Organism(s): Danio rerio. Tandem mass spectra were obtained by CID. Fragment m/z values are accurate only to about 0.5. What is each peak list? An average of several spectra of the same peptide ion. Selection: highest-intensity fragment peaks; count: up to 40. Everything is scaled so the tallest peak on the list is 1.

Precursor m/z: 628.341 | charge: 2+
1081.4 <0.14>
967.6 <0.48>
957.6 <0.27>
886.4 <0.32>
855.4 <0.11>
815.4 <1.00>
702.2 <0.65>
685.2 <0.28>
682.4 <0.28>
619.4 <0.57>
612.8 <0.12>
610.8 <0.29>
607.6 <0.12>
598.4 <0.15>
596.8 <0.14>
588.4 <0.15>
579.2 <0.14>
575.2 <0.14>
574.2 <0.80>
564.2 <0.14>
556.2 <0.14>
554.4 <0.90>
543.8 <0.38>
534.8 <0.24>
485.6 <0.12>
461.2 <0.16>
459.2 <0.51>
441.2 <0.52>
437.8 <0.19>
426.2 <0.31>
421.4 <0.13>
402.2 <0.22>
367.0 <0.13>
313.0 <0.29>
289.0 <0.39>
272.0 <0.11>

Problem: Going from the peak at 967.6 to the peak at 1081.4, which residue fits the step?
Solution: They sit 113.8 apart, and that matches asparagine (N) (residue mass 114.0).

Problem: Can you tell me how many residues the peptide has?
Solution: 12 residues.

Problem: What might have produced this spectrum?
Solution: {"AVQAAIQDGINR": "high, 99%"}

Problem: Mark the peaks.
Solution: 815.4: y7+, 554.4: b6+, 574.2: y5+, 702.2: y6+, 619.4: precursor-H2O++, 441.2: b5+, 459.2: y4+, 967.6: b10+, 289.0: y2+, 886.4: y8+, 685.2: y6-NH3+, 682.4: b7+, 957.6: y9+, 402.2: y3+, 575.2: y5+ M+1, 1081.4: b11+, 556.2: y5-H2O+, 272.0: y2-NH3+